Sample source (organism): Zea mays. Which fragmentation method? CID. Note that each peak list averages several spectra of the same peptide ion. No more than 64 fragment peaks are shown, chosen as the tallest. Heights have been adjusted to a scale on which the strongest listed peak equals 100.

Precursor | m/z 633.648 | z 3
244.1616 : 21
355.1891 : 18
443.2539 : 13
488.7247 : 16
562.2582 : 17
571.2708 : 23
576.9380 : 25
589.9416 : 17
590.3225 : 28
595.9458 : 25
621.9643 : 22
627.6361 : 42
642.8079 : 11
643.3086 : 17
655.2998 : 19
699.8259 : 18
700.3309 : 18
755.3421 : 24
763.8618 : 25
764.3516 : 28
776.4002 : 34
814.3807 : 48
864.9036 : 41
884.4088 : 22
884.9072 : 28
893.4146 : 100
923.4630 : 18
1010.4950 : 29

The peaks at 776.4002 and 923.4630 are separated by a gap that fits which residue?
A difference of 147.0628 is observed; it matches phenylalanine (F), residue mass 147.0684.

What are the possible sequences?
LGTTQNHHSFWFAQPK (confidence 0.99)

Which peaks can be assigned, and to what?
244.1616 is y2 | 443.2539 is y4 | 590.3225 is y5 | 776.4002 is y6 | 923.4630 is y7 | 1010.4950 is y8 | 642.8079 is y10^2+ | 699.8259 is y11^2+ | 763.8618 is y12^2+ | 814.3807 is y13^2+ | 864.9036 is y14^2+ | 576.9380 is y14^3+ | 893.4146 is y15^2+ | 595.9458 is y15^3+ | 488.7247 is b9^2+ | 562.2582 is b10^2+ | 655.2998 is b11^2+ | 764.3516 is b13^2+ | 884.4088 is y15-H2O^2+ | 884.9072 is y15-NH3^2+ | 355.1891 is b4-H2O | 755.3421 is b13-H2O^2+ | 627.6361 is p-H2O^3+ | 643.3086 is y10^2+ M+1 | 700.3309 is y11^2+ M+1